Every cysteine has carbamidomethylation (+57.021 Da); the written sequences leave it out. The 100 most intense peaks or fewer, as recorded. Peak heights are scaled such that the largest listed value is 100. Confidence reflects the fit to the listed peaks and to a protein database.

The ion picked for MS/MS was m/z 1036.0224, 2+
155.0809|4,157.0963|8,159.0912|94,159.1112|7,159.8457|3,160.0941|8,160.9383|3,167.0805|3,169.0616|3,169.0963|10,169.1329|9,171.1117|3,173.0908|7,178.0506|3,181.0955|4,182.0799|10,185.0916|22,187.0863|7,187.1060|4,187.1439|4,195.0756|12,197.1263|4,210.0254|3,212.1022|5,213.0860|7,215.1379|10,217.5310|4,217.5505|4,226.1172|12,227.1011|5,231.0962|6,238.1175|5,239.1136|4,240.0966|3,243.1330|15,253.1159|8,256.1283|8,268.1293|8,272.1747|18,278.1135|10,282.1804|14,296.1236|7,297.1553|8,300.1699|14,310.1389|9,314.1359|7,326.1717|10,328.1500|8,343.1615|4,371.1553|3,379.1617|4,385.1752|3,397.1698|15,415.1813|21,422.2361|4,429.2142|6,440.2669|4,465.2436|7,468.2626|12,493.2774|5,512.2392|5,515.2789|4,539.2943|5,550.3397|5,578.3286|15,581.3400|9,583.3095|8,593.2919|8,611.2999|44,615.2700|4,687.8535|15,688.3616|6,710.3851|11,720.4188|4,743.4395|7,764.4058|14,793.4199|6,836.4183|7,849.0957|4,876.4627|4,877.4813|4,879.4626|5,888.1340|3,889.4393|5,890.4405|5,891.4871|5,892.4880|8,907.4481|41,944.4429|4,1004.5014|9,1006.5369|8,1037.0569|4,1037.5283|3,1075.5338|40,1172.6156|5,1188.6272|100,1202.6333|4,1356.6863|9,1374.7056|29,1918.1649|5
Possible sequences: {"SPTEPVPQAPALWIETTAY": 0.98}
Precursor error: -0.3 ppm | Intensity explained: 73% | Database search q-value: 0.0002 | Measured neutral mass: 2070.030 Da | Cleavage: one end was not made by the enzyme | Order taken from the database: S1-P2, T3-E4, P7-Q8, I14-T17
What each peak is: 155.0809 (int. TA-H2O), 157.0963 (a2), 159.0912 (imm. W), 160.0941 (imm. W isotope), 167.0805 (b2-H2O), 169.0963 (int. AP), 169.1329 (int. PV-CO), 173.0908 (int. TA), 182.0799 (y1), 185.0916 (b2), 197.1263 (int. PV), 213.0860 (int. TE-H2O), 215.1379 (int. IE-CO), 226.1172 (int. PQ), 227.1011 (int. EP), 231.0962 (int. TE), 243.1330 (int. IE), 253.1159 (y2), 268.1293 (b3-H2O), 272.1747 (int. LW-CO), 282.1804 (int. PAL), 297.1553 (int. PQA), 300.1699 (int. LW), 310.1389 (int. PTE-H2O), 326.1717 (int. EPV), 328.1500 (int. PTE), 397.1698 (b4-H2O), 415.1813 (b4), 422.2361 (int. PVPQ), 429.2142 (int. WIE), 465.2436 (int. PQAPA), 468.2626 (int. PALW), 493.2774 (int. PVPQA), 512.2392 (b5), 578.3286 (int. PQAPAL), 581.3400 (int. PALWI), 583.3095 (a6), 593.2919 (b6-H2O), 611.2999 (b6), 710.3851 (int. PALWIE), 836.4183 (b8), 889.4393 (b9-H2O), 890.4405 (b9-NH3), 907.4481 (b9), 1004.5014 (b10), 1075.5338 (b11), 1188.6272 (b12), 1356.6863 (b13-H2O), 1374.7056 (b13)

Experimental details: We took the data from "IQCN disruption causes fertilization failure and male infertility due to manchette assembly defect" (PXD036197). This one is from Mus musculus. The study examines how loss of the IQ-motif protein IQCN causes sperm head defects and fertilization failure. Calmodulin was immunoprecipitated from testes of wild-type and Iqcn knockout mice (two per group) and co-precipitated proteins were quantified label-free by LC-MS to find calmodulin-binding proteins altered by IQCN loss. Experimental condition: strain: C57BL/6J; material: testis; time: 8 weeks of age; extract: calmodulin immunoprecipitation eluate. Enzymatic digestion was performed using trypsin. Instrument: Q Exactive HF. Processing: isotope clusters collapsed and converted to charge 1; other peaks left as measured.